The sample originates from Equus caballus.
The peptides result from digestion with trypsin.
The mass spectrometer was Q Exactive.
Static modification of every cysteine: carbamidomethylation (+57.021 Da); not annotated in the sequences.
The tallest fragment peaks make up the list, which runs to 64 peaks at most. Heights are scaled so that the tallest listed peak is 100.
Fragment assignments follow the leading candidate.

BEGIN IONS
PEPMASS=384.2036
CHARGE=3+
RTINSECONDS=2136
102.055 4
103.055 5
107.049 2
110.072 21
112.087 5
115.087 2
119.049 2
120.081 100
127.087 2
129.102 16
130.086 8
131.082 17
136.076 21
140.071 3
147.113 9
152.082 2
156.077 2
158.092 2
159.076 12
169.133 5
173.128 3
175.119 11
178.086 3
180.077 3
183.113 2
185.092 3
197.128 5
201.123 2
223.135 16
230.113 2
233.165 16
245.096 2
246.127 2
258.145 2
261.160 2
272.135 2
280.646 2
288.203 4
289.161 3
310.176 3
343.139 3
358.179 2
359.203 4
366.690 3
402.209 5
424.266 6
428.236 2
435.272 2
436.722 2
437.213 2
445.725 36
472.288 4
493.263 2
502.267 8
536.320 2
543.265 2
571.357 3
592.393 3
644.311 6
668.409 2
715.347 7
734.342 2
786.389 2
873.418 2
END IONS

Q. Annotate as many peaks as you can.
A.
y1 +R	175.119
y2 +N	289.161
y3(2+) +R	223.135
y4(2+) +D	280.646
y6(2+) +AT	366.690
y7(2+) +A	402.209
y8(2+) +S	445.725
y9(2+) +L	502.267
b2 +FL	261.160
y1-NH3	158.092
y2-NH3	272.135
y3-NH3	428.236
y4-NH3	543.265
y5-NH3	644.311
y6-NH3	715.347
y6-NH3(2+)	358.179
y7-NH3	786.389
y8-NH3	873.418
y8-H2O(2+)	436.722
y8-NH3(2+)	437.213
y9-H2O(2+)	493.263
a2	233.165
int SA-CO	131.082
int SA	159.076
int LS-CO	173.128
int LS-H2O	183.113
int LS	201.123
int SAA	230.113
immonium R-NH3	112.087
immonium F	120.081

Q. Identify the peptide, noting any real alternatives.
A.
#1 FLSAATDRNR (near certain, 99%)

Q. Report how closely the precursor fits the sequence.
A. Taking 384.2036 as the calculated m/z, the error equals -0.1 ppm.